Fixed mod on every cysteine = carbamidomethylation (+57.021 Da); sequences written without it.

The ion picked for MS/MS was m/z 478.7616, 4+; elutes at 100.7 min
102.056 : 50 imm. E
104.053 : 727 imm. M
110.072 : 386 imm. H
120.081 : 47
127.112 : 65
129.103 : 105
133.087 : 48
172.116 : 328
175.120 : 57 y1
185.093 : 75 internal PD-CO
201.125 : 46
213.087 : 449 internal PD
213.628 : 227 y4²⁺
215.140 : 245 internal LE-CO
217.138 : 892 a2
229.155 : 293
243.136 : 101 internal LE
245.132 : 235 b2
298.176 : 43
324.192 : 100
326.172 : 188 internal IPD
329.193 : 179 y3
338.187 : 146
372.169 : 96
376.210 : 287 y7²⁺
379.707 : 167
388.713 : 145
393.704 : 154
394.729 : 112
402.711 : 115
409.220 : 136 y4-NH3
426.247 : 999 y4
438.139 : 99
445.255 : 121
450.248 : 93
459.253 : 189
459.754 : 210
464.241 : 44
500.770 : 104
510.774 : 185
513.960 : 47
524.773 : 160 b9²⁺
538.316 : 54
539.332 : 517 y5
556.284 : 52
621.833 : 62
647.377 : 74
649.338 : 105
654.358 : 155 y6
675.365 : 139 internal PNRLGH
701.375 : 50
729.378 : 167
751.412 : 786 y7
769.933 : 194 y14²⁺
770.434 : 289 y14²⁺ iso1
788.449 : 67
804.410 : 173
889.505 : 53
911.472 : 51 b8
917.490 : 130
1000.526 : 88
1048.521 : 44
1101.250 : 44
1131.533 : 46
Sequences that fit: {"MLEPNRLGHIPDLPGPR": "99%"}
PTMs: none; Elemental formula: C84H138N26O23S; Intensity explained: 64%; Backbone bonds with an ion: 10 of 16; Source protein: Uncharacterized protein (AXG93_3556s1030, A0A176WJB8); Organism: Marchantia polymorpha; Measured neutral mass: 1911.017 Da

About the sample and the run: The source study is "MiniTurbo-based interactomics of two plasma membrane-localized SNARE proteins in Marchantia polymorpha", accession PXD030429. Sample organism: Marchantia polymorpha. Digestion: trypsin. Setup: Q Exactive, HCD.